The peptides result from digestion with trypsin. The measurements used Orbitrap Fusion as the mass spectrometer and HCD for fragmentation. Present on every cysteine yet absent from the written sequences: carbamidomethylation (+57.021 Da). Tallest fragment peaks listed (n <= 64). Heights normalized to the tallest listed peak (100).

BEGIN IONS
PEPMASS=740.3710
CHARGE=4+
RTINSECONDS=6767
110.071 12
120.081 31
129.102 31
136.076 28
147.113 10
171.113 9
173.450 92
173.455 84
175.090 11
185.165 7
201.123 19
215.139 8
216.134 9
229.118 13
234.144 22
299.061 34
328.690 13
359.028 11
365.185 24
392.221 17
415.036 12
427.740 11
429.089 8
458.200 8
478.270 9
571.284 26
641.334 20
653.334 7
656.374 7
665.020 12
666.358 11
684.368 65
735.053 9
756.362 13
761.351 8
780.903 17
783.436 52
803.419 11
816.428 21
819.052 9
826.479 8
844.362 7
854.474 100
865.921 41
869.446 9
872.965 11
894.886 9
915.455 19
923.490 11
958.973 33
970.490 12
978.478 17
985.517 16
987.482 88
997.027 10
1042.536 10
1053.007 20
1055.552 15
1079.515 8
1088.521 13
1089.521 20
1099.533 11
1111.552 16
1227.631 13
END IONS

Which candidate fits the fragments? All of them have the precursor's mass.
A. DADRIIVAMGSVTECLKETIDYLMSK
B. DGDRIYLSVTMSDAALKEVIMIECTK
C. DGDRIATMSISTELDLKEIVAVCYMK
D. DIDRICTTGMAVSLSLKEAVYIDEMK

A (DADRIIVAMGSVTECLKETIDYLMSK).

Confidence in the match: confident
Peak labels: 129.10 [y1-H2O] | 136.08 [immonium Y] | 147.11 [y1] | 171.11 [VA internal] | 201.12 [VT internal] | 215.14 [TI internal] | 216.13 [y2-H2O] | 229.12 [ID internal] | 234.14 [y2] | 365.19 [y3] | 392.22 [b7²⁺] | 427.74 [b8²⁺] | 458.20 [b4] | 478.27 [y4] | 571.28 [b5] | 641.33 [y5] | 656.37 [a6] | 666.36 [b6-H2O] | 684.37 [b6] | 756.36 [y6] | 783.44 [b7] | 826.48 [a8] | 854.47 [b8] | 865.92 [y14²⁺] | 869.45 [y7] | 915.46 [y15²⁺] | 958.97 [y16²⁺] | 970.49 [y8] | 978.48 [y17-H2O²⁺] | 985.52 [b9] | 987.48 [y17²⁺] | 1042.54 [b10] | 1053.01 [y18²⁺] | 1079.52 [y19-H2O²⁺] | 1088.52 [y19²⁺] | 1099.53 [y9] | 1111.55 [b11-H2O] | 1227.63 [y10]